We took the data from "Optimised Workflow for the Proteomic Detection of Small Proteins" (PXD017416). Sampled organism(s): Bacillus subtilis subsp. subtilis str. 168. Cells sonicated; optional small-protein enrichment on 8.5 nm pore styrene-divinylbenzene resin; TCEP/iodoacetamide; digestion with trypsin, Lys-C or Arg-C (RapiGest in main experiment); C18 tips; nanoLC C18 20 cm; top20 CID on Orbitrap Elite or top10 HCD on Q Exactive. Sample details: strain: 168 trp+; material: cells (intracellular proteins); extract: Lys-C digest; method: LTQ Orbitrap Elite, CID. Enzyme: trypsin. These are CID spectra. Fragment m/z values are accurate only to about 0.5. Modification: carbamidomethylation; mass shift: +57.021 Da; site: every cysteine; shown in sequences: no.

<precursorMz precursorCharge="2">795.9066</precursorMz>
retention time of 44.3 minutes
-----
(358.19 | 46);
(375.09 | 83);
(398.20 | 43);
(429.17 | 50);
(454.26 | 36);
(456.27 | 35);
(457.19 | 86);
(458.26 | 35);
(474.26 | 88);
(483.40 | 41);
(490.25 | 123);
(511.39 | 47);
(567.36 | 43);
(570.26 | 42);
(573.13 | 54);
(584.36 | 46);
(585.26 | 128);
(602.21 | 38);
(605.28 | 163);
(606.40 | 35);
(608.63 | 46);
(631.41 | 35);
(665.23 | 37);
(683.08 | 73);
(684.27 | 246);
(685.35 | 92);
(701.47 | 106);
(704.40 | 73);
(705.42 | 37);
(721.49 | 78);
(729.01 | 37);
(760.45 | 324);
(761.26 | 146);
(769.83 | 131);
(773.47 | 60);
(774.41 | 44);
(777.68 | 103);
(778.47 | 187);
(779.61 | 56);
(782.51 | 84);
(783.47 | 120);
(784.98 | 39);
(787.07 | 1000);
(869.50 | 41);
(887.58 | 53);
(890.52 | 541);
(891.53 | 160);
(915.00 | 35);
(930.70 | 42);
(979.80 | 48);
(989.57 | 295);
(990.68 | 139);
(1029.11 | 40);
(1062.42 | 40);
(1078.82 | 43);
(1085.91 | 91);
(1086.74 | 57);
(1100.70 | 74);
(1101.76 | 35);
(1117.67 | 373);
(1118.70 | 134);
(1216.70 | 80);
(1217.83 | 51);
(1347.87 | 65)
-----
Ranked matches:
1. QDMVQVVSVDELTK (confident, 99%)
Modifications: none; Chemical formula: C67H115N17O25S; Share of listed intensity explained: 70%; Bond coverage: 8 of 13; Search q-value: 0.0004; Protein match: Menaquinol:cytochrome c reductase iron-sulfur subunit (qcrA, P46911); Protein positions: 47-60; Precursor neutral mass: 1589.799 Da
Peaks accounted for:
| m/z | ion |
|---|---|
| 358.19 | b3-NH3 |
| 375.09 | b3 |
| 456.27 | b4-H2O |
| 457.19 | b4-NH3 |
| 458.26 | b4-NH3 M+1 |
| 474.26 | b4 |
| 490.25 | y4 |
| 584.36 | b5-H2O |
| 585.26 | b5-NH3 |
| 602.21 | b5 |
| 605.28 | y5 |
| 606.40 | y5 M+1 |
| 684.27 | b6-NH3 |
| 685.35 | b6-NH3 M+1 |
| 701.47 | b6 |
| 704.40 | y6 |
| 705.42 | y6 M+1 |
| 773.47 | y7-H2O |
| 782.51 | b7-H2O |
| 783.47 | b7-NH3 |
| 787.07 | parent-H2O 2+ |
| 869.50 | b8-H2O |
| 887.58 | b8 |
| 890.52 | y8 |
| 891.53 | y8 M+1 |
| 989.57 | y9 |
| 990.68 | y9 M+1 |
| 1100.70 | y10-NH3 |
| 1101.76 | y10-NH3 M+1 |
| 1117.67 | y10 |
| 1118.70 | y10 M+1 |
| 1216.70 | y11 |
| 1217.83 | y11 M+1 |
| 1347.87 | y12 |